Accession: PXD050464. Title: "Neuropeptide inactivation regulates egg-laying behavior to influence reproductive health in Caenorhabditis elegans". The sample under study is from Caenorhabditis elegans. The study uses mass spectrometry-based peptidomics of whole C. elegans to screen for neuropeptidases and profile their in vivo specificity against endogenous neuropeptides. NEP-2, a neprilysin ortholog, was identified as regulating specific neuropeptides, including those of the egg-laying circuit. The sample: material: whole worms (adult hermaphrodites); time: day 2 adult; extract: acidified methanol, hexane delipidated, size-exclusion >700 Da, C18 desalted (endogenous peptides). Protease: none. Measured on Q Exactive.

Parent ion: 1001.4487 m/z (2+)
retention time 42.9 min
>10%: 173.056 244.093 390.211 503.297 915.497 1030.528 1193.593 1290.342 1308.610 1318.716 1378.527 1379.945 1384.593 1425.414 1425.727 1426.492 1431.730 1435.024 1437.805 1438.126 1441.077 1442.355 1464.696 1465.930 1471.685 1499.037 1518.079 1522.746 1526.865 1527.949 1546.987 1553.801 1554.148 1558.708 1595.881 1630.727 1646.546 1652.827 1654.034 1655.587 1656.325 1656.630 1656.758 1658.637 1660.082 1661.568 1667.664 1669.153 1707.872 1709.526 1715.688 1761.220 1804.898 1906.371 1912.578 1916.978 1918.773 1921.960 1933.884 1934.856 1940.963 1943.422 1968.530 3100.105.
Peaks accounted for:
mz,ion
390.211,y3 +RNT
503.297,y4 +I
915.497,y8
1030.528,y9 +D
1193.593,y10 +Y
1308.610,y11 +D
1471.685,y12 +Y
1558.708,y13 +S
173.056,b2 +DG
244.093,b3 +A
First choice: DGAEASYDYDANQVIRNT [99%]
Modified residues: none; Formula: C83H124N24O34; Calculated monoisotopic mass: 2000.8712 Da; Precursor error: +5.8 ppm; Explained intensity: 17%; Cleavages seen: 10 of 17; Source protein: CalciTonin/Diuretic Hormone 31 (ctdh-1, Q23455); Residues: 45-62; Taxon: Caenorhabditis elegans; Neutral mass: 2000.883 Da; Order not shown by the fragments: D1-G2, E4-A5, A11-V14, R16-T18